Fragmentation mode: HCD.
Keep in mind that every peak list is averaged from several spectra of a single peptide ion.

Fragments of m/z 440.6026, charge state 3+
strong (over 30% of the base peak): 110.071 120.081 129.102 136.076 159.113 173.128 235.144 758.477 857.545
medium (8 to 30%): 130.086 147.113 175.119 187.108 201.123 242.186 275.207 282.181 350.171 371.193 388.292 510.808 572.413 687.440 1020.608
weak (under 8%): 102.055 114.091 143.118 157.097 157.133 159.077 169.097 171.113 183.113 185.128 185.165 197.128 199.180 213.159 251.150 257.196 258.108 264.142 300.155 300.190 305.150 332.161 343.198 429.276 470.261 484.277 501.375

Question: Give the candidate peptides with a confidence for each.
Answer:
- ISVYVADALLKK	0.99

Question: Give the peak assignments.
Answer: 129.102 y(1)-H2O, 130.086 y(1)-NH3, 136.076 imm(Y), 143.118 int VA-CO, 147.113 y(1), 157.133 int AL-CO, 159.113 int SV-CO, 169.097 int SV-H2O, 171.113 int VA, 173.128 a(2), 183.113 b(2)-H2O, 185.128 int AL, 187.108 int SV, 201.123 b(2), 242.186 int LK, 257.196 y(2)-H2O, 258.108 int ADA, 275.207 y(2), 282.181 b(3)-H2O, 300.155 int DAL, 300.190 b(3), 332.161 int SVY-H2O, 350.171 int SVY, 371.193 int ADAL, 388.292 y(3), 429.276 y(8)++, 501.375 y(4), 510.808 y(9)++, 572.413 y(5), 687.440 y(6), 758.477 y(7), 857.545 y(8), 1020.608 y(9)